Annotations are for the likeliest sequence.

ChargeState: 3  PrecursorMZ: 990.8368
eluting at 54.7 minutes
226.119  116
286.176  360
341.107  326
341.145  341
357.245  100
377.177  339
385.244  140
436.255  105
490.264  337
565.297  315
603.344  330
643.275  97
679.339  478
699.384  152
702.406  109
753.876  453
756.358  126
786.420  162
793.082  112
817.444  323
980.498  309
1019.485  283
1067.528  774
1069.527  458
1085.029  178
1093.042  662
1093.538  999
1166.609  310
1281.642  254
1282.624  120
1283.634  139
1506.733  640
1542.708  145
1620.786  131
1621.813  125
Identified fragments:
y3 377.177
y4 490.264
y5 603.344
y6 702.406
y7 817.444
y8 980.498
y9 1067.528
y10 1166.609
y11 1281.642
y13 1506.733
y13^2+ 753.876
y14 1620.786
y19^2+ 1093.042
b3 286.176
b4 385.244
b6 699.384
b7 786.420
int(PQ) 226.119
int(ENP) 341.145
int(PPQI) 436.255
int(PPQIE) 565.297
int(PPQIEN) 679.339
y19^2+ isotope 1093.538
Leading candidate: TALVQWSPPQIENPQDVSYDVLLSDR
Probability: 0.99
Alternative assignments: none in contention
Molecular formula: C132H204N34O44; Precursor mass error: +3.9 ppm; Matched intensity: 79%; Bond coverage: 15 of 25; Species: Nezara viridula

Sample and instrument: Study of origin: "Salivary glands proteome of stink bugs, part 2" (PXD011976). Source species: Nezara viridula. Conditions of this sample: material: salivary glands; sex and stage: mature female; extract: soluble protein extract, trypsin digest. The proteins underwent trypsin digestion. Spectra from Q Exactive Plus.